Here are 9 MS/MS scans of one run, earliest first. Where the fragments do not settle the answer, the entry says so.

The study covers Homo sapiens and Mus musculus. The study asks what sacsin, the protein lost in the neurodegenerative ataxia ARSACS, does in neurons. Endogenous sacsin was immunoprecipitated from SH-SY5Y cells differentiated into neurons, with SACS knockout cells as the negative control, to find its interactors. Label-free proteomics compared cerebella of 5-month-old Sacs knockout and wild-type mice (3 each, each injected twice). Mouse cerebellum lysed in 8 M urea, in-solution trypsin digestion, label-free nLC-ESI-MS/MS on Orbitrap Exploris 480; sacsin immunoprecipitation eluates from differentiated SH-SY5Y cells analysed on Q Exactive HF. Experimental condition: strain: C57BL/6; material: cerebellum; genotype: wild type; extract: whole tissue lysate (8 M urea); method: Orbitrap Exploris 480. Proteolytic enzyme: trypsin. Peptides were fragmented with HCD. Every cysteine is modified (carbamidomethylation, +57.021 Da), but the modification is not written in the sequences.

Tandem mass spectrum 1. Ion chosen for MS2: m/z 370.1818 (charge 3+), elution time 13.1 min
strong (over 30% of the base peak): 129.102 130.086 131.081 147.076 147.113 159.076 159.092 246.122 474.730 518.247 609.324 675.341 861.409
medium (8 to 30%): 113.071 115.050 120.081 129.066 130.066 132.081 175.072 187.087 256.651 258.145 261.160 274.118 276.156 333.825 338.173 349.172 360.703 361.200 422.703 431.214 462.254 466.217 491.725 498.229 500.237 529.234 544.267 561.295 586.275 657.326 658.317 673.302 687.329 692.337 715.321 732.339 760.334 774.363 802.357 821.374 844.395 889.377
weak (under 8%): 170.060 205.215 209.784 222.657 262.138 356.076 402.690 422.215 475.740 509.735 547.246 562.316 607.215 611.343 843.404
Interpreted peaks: {"y1 +K": 147.113, "y2 +E": 276.156, "y4 +RE": 561.295, "y5 +N": 675.341, "y5^2": 338.173, "y6^2 +W": 431.214, "y7^2 +S": 474.730, "y8^2 +S": 518.247, "b2 +AS": 159.076, "y1-H2O": 129.102, "y1-NH3": 130.086, "y2-H2O": 258.145, "y2-NH3^2": 130.066, "y4-NH3": 544.267, "y5-H2O": 657.326, "y5-NH3": 658.317, "y6-H2O": 843.404, "y6-NH3": 844.395, "y6-NH3^2": 422.703, "y7-NH3^2": 466.217, "y8-NH3^2": 509.735, "a2": 131.081, "int(SS-CO)": 147.076, "int(SS)": 175.072, "int(SW-CO)": 246.122, "int(SW)": 274.118, "int(NREE)": 529.234, "int(WNRE)": 586.275, "W immonium": 159.092}
Match: ASSWNREEK selected as M+2 - 0.99
Molecular formula: C46H71N15O17

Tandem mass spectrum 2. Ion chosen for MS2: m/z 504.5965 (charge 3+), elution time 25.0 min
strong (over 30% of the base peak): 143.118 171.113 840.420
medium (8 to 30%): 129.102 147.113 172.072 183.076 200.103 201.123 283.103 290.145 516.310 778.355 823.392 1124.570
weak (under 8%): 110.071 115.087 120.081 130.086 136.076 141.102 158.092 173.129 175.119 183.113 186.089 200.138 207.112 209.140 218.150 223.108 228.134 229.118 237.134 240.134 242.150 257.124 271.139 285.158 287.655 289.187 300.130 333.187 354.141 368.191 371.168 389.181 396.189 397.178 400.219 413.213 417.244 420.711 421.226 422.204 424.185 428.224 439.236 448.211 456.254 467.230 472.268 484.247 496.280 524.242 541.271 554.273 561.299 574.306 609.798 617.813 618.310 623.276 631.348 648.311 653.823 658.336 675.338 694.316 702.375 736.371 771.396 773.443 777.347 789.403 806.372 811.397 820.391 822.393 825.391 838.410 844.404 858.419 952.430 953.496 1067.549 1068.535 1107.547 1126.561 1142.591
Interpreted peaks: {"y1 +K": 147.113, "y2 +A": 218.150, "y3 +A": 289.187, "y4 +Q": 417.244, "y5 +V": 516.310, "y6 +D": 631.348, "y7 +A": 702.375, "y8 +S": 789.403, "y9 +S[Dehydrated]": 858.419, "y12 +GNL": 1142.591, "b2 +AV": 171.113, "b3 +A": 242.150, "b6 +QGN": 541.271, "y1-H2O": 129.102, "y1-NH3": 130.086, "y2-H2O": 200.138, "y2-NH3": 201.123, "y4-NH3": 400.219, "y8-H2O": 771.396, "y9-H2O": 840.420, "y9-H2O^2": 420.711, "y10-H2O": 953.496, "y11-H2O": 1067.549, "y11-NH3": 1068.535, "y12-H2O": 1124.570, "b6-NH3": 524.242, "a2": 143.118, "int(QG-CO)": 158.092, "int(GN)": 172.072, "int(LS[Dehydrated])": 183.113, "int(QG)": 186.089, "int(AQ)": 200.103, "int(NL)": 228.134, "int(AQG)": 257.124, "int(QAA)": 271.139, "int(QGN)": 300.130, "int(AQGN)": 371.168, "int(QGNL)": 413.213}
Match: AVAQGNLS[Dehydrated]SADVQAAK - 0.65 / AVAQGNLSS[Dehydrated]ADVQAAK - 0.25
The site of the modification is ambiguous.

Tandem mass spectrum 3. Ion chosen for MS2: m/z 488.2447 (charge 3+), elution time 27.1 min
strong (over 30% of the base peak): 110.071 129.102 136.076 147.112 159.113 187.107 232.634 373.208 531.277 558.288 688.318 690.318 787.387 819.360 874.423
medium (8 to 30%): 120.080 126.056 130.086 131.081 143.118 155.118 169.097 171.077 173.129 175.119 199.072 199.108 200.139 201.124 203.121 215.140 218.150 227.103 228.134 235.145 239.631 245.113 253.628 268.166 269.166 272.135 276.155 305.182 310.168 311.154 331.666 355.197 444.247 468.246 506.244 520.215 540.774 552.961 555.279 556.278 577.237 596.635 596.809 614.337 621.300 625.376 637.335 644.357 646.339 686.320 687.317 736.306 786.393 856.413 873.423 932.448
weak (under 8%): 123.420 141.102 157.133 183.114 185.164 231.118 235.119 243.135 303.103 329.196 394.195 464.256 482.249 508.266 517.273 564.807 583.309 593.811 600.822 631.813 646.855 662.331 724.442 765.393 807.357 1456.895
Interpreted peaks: {"y1 +K": 147.112, "y2 +E": 276.155, "y3 +P": 373.208, "y3^2": 187.107, "y4 +A": 444.247, "y5 +S": 531.277, "y6 +L": 644.357, "b2 +[Glu->pyro-Glu]-ES": 199.072, "b5 +PSH": 520.215, "b6 +G": 577.237, "b7 +L": 690.318, "b8 +E": 819.360, "b9 +L": 932.448, "y1-H2O": 129.102, "y1-NH3": 130.086, "y3-H2O": 355.197, "a2": 171.077, "int(PSHGLE)": 621.300, "H immonium": 110.071}
Match: [Glu->pyro-Glu]-ESPSHGLELSAPEK - 0.70 / other - 0.30

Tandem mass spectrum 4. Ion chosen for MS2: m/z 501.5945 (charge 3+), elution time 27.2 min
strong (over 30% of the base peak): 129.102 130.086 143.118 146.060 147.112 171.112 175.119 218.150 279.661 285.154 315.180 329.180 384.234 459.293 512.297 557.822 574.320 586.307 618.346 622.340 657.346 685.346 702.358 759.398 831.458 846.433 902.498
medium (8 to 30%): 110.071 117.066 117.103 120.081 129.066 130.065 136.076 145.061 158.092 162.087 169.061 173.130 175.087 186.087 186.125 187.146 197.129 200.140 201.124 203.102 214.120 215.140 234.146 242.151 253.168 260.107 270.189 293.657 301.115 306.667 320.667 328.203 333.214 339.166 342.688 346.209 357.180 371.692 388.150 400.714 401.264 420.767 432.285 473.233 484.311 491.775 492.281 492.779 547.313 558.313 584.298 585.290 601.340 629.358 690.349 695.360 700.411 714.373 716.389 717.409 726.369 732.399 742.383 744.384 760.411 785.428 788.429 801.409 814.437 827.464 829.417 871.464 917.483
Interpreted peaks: {"y1 +K": 147.112, "y2 +A": 218.150, "y3 +Q": 346.209, "y4 +L": 459.293, "y5 +D": 574.320, "y7 +GQ": 759.398, "y8 +S": 846.433, "y9 +A": 917.483, "y12^2 +RNW[Oxidation]": 695.360, "b2 +LR": 270.189, "b3 +N": 384.234, "b4 +W[Oxidation]": 586.307, "b4^2": 293.657, "b5 +A": 657.346, "b5^2": 329.180, "b6 +S": 744.384, "b7 +G": 801.409, "y1-H2O": 129.102, "y1-NH3": 130.086, "y2-H2O": 200.140, "y2-NH3": 201.124, "y6-NH3": 685.346, "y6-H2O^2": 342.688, "y7-NH3": 742.383, "y7-NH3^2": 371.692, "y8-NH3": 829.417, "b2-NH3": 253.168, "b5-NH3^2": 320.667, "b6-H2O": 726.369, "a4": 558.313, "a6": 716.389, "int(GQD)": 301.115, "int(QDL)": 357.180, "int(SGQD)": 388.150}
Match: LRNW[Oxidation]ASGQDLQAK - 0.90
Molecular formula: C64H103N21O21

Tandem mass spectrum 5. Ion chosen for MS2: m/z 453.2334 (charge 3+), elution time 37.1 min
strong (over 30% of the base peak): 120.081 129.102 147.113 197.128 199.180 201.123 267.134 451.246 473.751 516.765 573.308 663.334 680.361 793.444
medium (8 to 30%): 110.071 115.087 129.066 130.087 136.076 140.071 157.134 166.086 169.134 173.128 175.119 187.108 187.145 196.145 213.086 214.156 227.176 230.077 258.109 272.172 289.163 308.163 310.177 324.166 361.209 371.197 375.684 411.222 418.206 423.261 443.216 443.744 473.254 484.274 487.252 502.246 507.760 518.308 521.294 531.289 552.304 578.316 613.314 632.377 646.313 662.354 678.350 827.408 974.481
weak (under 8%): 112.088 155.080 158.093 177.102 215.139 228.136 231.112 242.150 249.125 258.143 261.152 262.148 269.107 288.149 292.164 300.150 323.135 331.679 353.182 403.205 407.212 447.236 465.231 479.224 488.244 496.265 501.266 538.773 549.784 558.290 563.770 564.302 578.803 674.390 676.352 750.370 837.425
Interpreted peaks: {"y1 +R": 175.119, "y2 +N": 289.163, "y3 +E": 418.206, "y4 +L": 531.289, "y5 +D": 646.313, "y7^2 +RV": 451.246, "y8^2 +M": 516.765, "y9^2 +L": 573.308, "b2 +[Glu->pyro-Glu]-ET": 213.086, "b5 +LMR": 613.314, "b7 +VD": 827.408, "y1-NH3": 158.093, "y8-H2O^2": 507.760, "y9-H2O^2": 564.302, "b3-H2O": 308.163, "parent-H2O^3": 447.236, "R-NH3 immonium": 112.088}
Match: [Glu->pyro-Glu]-ETLMRVDLENR - 0.65 / other - 0.35

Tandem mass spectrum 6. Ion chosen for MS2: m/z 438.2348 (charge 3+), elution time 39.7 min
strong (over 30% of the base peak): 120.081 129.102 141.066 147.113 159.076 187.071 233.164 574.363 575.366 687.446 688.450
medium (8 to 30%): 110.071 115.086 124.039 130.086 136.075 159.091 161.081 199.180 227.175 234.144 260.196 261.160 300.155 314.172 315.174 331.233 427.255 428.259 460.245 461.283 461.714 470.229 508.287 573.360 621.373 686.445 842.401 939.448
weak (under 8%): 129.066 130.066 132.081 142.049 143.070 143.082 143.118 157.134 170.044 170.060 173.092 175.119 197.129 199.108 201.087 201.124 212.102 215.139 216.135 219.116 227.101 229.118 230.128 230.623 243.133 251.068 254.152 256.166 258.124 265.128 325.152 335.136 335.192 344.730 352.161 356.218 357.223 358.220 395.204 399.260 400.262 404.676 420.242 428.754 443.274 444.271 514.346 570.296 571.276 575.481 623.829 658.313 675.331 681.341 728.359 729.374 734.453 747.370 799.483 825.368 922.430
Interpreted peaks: none made
Match: no reliable match

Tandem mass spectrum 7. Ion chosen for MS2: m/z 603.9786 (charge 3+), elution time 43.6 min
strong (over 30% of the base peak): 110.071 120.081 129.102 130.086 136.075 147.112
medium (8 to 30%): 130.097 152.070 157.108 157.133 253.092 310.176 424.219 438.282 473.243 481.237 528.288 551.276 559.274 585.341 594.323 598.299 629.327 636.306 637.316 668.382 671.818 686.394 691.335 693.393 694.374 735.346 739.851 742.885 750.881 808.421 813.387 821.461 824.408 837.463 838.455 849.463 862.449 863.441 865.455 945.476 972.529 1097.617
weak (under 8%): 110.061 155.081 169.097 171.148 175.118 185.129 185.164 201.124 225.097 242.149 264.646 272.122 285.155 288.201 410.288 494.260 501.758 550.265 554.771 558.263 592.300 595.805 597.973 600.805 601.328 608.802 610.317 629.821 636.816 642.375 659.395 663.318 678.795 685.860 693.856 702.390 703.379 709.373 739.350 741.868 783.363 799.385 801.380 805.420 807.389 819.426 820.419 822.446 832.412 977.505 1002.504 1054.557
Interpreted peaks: none made
Match: no peptide assigned

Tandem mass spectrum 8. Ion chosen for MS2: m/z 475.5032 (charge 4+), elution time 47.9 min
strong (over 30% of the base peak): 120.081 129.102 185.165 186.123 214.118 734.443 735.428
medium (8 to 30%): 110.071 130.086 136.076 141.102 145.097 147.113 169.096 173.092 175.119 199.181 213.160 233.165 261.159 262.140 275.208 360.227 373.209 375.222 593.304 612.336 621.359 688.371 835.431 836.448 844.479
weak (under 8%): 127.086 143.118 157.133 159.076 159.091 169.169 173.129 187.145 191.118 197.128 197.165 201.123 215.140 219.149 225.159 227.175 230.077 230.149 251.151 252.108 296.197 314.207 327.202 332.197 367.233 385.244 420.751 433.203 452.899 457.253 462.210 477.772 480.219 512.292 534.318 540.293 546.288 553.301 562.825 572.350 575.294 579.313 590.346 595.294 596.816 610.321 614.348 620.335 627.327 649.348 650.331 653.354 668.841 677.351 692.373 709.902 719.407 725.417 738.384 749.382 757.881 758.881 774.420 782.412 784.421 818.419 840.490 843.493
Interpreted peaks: {"y1 +K": 147.113, "y2 +D": 262.140, "y8^2": 477.772, "y13^2": 749.382, "b2 +LL": 227.175, "b3 +S": 314.207, "b12^2": 649.348, "y1-H2O": 129.102, "y1-NH3": 130.086, "b3-H2O": 296.197, "a2": 199.181}
Match: LLSSAEQSQKPQLPEDK selected as M+1 - 0.60 / other - 0.40

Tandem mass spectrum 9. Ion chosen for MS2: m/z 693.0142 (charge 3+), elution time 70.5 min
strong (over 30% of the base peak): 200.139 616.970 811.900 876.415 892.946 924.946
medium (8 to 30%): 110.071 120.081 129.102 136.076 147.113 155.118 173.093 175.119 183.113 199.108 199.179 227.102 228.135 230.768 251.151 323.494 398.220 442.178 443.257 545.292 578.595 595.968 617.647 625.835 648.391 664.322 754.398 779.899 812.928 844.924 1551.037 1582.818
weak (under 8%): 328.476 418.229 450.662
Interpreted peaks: {"y1 +R": 175.119, "y5": 648.391, "y10^2": 625.835, "y13^2 +AAD": 754.398, "y14^2 +D": 811.900, "y15^2 +E": 876.415, "y16^2 +P": 924.946, "y16^3": 616.970, "b2 +NI": 228.135, "y14-CH4SO^2": 779.899, "y16-CH4SO^2": 892.946, "a2": 200.139, "int(PE-CO)": 199.108, "int(PE)": 227.102, "F immonium": 120.081}
Match: NIPEDAADM[Oxidation]ARLDFNLVR selected as M+1 - 0.90
Molecular formula: C88H142N26O30S